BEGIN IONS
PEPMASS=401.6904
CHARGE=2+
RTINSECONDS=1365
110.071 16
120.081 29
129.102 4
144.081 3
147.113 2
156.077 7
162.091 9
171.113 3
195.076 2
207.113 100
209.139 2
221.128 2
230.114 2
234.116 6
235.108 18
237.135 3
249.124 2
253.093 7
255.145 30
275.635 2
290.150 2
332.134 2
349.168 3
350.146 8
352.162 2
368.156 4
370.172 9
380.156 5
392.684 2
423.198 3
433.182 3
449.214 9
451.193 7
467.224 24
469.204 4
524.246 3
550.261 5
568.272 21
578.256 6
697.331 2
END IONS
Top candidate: SFTPDHV
Estimated probability: 95%
Modifications: none
Formula: C36H51N9O12
Intensity explained: 83%
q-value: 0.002
Source protein: Caveolae-associated protein 1 (CAVIN1, Q6NZI2)
Protein positions: 300-306
Order taken from the database: S1-F2, H6-V7
Peak identities: 110.071 (immonium H), 120.081 (immonium F), 207.113 (a2), 221.128 (FT-CO internal), 234.116 (y4++), 235.108 (b2), 237.135 (y2-H2O), 249.124 (FT internal), 253.093 (DH internal), 255.145 (y2), 275.635 (y5-H2O++), 349.168 (y6-H2O++), 350.146 (PDH internal), 352.162 (y3-H2O), 370.172 (y3), 392.684 (precursor-H2O++), 449.214 (y4-H2O), 451.193 (TPDH internal), 467.224 (y4), 550.261 (y5-H2O), 568.272 (y5), 697.331 (y6-H2O)

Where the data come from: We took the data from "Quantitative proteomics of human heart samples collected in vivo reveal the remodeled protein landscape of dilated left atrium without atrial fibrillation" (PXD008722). Material from Homo sapiens was analysed. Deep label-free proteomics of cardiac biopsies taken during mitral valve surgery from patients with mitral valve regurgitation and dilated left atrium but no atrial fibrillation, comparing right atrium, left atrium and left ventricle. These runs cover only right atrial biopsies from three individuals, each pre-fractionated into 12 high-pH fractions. Conditions of this sample: material: right atrium biopsy; clinical group: mitral valve regurgitation; fraction: 1. enzyme=trypsin. Instrument: Q Exactive (fragmentation by HCD).